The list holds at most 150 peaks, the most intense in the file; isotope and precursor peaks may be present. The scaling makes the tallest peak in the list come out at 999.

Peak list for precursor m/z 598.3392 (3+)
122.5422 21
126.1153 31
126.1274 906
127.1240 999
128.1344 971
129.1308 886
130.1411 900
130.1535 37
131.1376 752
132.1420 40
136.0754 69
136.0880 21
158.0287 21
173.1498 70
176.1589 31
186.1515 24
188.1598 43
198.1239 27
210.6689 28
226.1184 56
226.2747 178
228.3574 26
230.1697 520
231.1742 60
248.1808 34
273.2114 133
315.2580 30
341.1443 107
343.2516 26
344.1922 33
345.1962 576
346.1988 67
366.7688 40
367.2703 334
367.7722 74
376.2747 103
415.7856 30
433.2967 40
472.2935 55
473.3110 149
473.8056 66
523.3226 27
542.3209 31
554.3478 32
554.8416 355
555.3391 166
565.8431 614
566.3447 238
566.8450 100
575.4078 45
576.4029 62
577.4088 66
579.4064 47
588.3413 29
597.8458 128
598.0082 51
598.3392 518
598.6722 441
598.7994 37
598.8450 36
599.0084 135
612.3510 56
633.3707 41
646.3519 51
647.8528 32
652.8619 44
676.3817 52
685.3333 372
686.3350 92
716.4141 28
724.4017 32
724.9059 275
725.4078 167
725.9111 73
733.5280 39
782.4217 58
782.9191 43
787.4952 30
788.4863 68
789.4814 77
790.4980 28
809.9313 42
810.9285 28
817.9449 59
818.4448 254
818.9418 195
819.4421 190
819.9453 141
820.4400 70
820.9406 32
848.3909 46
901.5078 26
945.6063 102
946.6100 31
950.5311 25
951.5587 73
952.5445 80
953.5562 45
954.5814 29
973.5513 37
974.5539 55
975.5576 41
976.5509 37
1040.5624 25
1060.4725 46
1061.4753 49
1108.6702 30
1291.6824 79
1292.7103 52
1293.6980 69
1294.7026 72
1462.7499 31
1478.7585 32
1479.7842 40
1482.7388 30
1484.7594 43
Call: (tmt)-DPQDYPDK(tmt)K(tmt) (confidence 0.99)
PTMs: a TMT 6/10/11-plex tag on the N-terminus, a TMT 6/10/11-plex tag on K8 and a TMT 6/10/11-plex tag on K9; Formula: C72[13C]12H132N15[15N]3O24; Calculated mass: 1791.9975 Da; Precursor error: -1.0 ppm; Matched intensity: 68%; Backbone bonds with an ion: 7 of 8; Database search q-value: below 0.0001; Precursor neutral mass: 1791.996 Da
Peaks accounted for:
126.12 → reporter
126.13 → reporter
127.12 → reporter
128.13 → reporter
129.13 → reporter
130.14 → reporter
131.14 → reporter
132.14 → reporter isotope
136.08 → immonium Y
230.17 → whole tag
231.17 → whole tag isotope
341.14 → internal PQD
345.20 → b1
346.20 → b1 isotope
367.27 → y2++
367.77 → y2++ isotope
376.27 → y1
473.31 → y4++
554.84 → y5++
555.34 → y5++ isotope
598.34 → p+++
598.67 → p+++ isotope
599.01 → p+++ 2nd isotope
612.35 → y6++
676.38 → y7++
685.33 → b4
686.34 → b4 isotope
724.91 → y8++
725.41 → y8++ isotope
725.91 → y8++ 2nd isotope
733.53 → y2
848.39 → b5
945.61 → y4
946.61 → y4 isotope
1060.47 → b7
1061.48 → b7 isotope
1108.67 → y5

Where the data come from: The sample material stems from Homo sapiens. Sample conditions: strain: SaOS-2; material: osteosarcoma cells; tmt mix: MST4 overexpression and empty vector control, three replicates each. Proteins were cut into peptides with trypsin. Tandem mass spectra were obtained on Orbitrap Fusion by means of HCD fragmentation.